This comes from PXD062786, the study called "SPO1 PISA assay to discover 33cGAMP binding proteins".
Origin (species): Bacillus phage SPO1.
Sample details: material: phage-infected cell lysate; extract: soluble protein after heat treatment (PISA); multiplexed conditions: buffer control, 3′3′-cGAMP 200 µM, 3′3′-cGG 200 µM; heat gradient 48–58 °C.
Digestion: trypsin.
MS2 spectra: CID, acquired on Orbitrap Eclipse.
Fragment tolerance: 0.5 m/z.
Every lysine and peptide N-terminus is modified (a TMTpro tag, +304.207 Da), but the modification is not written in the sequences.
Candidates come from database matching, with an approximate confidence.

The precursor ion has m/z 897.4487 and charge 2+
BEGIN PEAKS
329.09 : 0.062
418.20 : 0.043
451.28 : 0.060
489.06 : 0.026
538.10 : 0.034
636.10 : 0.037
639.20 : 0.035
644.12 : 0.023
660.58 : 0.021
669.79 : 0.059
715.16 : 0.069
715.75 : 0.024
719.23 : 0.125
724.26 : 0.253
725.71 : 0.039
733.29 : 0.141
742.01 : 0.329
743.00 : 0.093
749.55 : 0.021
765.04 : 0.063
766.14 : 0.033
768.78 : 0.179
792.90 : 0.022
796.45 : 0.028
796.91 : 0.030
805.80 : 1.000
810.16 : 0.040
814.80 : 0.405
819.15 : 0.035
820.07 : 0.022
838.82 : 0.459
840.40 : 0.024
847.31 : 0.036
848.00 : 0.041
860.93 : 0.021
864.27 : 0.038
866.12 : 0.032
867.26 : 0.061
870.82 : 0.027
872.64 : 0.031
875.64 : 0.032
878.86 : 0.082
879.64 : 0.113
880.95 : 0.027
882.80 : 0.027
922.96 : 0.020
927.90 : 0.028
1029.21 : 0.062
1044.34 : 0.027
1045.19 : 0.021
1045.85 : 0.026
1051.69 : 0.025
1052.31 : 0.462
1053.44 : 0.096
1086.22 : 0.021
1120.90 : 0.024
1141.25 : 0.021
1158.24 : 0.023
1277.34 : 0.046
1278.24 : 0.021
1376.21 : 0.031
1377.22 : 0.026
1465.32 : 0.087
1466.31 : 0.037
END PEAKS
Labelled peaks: y(2) +YF (329.09); y(6) (742.01); y(9) +TGE (1029.21); y(10) +E (1158.24); y(12) +AF (1376.21); b(1) +I (418.20); b(2) +A (489.06); b(3) +F (636.10); b(4) +E (765.04); b(5) +T (866.12); b(7) +GE (1052.31); b(9) +PQ (1277.34); b(11) +ST (1465.32); y(6)-18 (724.26); y(10)-17 (1141.25); y(6) isotope (743.00); b(4) isotope (766.14); b(7) isotope (1053.44); b(9) isotope (1278.24); y(12) isotope (1377.22); b(11) isotope (1466.31)
ID: IAFETGEPQSTYF
Reliability: very strong
Modifications: only the fixed ones | Elemental formula: C77[13C]7H121N15[15N]2O26 | Precursor error: -0.9 ppm | Intensity explained: 34% | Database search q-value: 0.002 | Measured neutral mass: 1792.883 Da | Specificity: one end was not made by the enzyme